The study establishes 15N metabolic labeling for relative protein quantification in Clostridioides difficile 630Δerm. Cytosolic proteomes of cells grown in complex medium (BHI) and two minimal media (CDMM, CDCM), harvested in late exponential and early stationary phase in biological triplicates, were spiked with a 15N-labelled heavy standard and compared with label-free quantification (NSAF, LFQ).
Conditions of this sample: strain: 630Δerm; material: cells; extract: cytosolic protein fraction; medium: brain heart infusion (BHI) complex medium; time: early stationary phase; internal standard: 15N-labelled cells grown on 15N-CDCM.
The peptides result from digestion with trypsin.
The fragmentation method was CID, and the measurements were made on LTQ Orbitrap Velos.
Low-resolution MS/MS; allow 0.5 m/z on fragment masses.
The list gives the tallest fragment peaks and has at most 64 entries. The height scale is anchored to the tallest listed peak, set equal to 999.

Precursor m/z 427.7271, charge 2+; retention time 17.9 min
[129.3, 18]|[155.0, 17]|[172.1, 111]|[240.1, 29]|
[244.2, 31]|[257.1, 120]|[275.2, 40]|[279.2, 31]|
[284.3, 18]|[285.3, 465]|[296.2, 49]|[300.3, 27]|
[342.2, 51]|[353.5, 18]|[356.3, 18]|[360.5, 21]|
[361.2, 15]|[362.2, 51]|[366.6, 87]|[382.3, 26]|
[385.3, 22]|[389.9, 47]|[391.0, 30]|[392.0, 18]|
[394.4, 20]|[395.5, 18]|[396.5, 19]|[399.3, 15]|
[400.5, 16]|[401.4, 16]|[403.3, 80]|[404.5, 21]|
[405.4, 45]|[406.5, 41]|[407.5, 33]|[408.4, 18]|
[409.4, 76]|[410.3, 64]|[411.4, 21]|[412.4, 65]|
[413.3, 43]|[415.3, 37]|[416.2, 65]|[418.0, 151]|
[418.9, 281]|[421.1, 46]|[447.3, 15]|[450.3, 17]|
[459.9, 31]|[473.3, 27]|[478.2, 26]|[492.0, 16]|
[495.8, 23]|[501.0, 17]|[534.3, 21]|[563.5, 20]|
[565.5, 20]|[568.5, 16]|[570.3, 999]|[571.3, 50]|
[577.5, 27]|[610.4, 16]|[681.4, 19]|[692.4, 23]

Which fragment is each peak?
[(416.2, "y4"), (473.3, "y5 +G"), (570.3, "y6 +P"), (172.1, "b2 +GN"), (285.3, "b3 +I"), (382.3, "b4 +P"), (478.2, "b6-H2O"), (257.1, "a3"), (418.9, "p-H2O 2+"), (571.3, "y6 isotope")]

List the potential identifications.
GNIPGGSPR, very high, 99%

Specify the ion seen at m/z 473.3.
The peak at m/z 473.3 is the ion y5, which here means the last 5 residues (GGSPR), charge 1+.

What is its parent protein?
Cell wall protein cwp22 (cwp22, Q183E7), residues 85 to 93.

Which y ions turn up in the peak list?
y4, y5 and y6.

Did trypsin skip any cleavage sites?
There are none.